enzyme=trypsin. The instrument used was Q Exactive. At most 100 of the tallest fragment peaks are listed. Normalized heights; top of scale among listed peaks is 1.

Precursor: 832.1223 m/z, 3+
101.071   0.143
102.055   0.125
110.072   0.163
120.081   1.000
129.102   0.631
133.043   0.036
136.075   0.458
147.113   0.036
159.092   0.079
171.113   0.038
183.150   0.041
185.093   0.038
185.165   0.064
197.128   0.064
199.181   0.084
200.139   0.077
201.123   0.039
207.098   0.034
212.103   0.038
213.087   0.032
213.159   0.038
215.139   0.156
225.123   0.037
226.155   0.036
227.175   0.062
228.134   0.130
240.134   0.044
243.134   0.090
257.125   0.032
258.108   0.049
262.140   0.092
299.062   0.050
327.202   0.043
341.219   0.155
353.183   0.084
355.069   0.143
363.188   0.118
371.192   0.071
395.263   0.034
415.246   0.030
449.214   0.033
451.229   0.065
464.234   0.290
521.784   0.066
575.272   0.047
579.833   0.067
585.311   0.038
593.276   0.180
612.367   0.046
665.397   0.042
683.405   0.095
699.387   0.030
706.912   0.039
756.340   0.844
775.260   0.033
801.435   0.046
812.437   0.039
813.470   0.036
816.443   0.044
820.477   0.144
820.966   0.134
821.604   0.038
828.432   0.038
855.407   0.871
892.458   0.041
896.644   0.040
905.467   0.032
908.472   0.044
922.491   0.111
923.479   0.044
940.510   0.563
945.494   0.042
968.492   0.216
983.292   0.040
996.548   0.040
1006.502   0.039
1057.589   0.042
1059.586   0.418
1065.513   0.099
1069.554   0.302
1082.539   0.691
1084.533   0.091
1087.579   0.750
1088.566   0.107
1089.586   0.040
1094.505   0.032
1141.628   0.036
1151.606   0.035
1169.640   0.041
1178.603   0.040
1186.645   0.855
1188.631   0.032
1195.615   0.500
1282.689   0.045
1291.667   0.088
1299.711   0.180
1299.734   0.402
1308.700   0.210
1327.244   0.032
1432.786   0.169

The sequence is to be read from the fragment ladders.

Precursor m/z 832.1223, charge 3+, neutral mass 2493.345 Da.

Beginning at water plus a proton (19.018), read the y ions from the C-terminus:
y1 147.113: +128.095 = K
y2 262.140: +115.027 = D
y3 363.188: +101.048 = T
y4 464.234: +101.046 = T
y5 593.276: +129.042 = E
y6 756.340: +163.064 = Y
y7 855.407: +99.067 = V
y8 968.492: +113.085 = L/I
y9 1082.539: +114.047 = N
y10 1195.615: +113.076 = L/I
y11 1308.700: +113.085 = L/I
Difference between MH+ and the last y ion: 1185.65 = a gap that this step does not resolve

b fragments, read from the N-terminus, starting with one proton (1.007):
b2 243.134: +242.127 = a gap, perhaps E + L/I, or K + N
b3 371.192: +128.058 = Q
b5 612.367: +241.175 = a gap, perhaps K + L/I
b6 683.405: +71.038 = A
b8 940.510: +257.105 = a gap, perhaps A + W, or E + Q
b9 1087.579: +147.069 = F
b10 1186.645: +99.066 = V
b11 1299.734: +113.089 = L/I

Combined: <242.127>Q<241.175>A<257.105>FVLLNLVYETTDK. These steps give only the mass of each gap. Each L may be isoleucine.

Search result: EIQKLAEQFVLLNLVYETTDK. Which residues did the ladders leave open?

242.127 Da is EI, whose residues add up to 242.127.
241.175 Da is KL, whose residues add up to 241.179.
257.105 Da is EQ, whose residues add up to 257.101.
The whole peptide comes to 2493.337 Da, against 2493.345 measured.

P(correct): 0.99
Assigned peaks:
147.113 y1
262.140 y2
363.188 y3
464.234 y4
593.276 y5
756.340 y6
855.407 y7
968.492 y8
1082.539 y9
1195.615 y10
1308.700 y11
243.134 b2
371.192 b3
612.367 b5
683.405 b6
940.510 b8
1087.579 b9
1186.645 b10
1299.734 b11
706.912 b12++
820.477 b14++
129.102 y1-H2O
575.272 y5-H2O
1065.513 y9-NH3
1178.603 y10-NH3
1291.667 y11-NH3
225.123 b2-H2O
353.183 b3-H2O
665.397 b6-H2O
922.491 b8-H2O
923.479 b8-NH3
1069.554 b9-H2O
585.311 b10-NH3++
1282.689 b11-NH3
1057.589 b18-H2O++
102.055 a1
215.139 a2
1059.586 a9
185.165 int. VL-CO
199.181 int. LL-CO
200.139 int. LN-CO
213.159 int. VL
227.175 int. LL
228.134 int. LN
258.108 int. EQ
327.202 int. NLV
341.219 int. LLN
101.071 Imm-Q
120.081 Imm-F
136.075 Imm-Y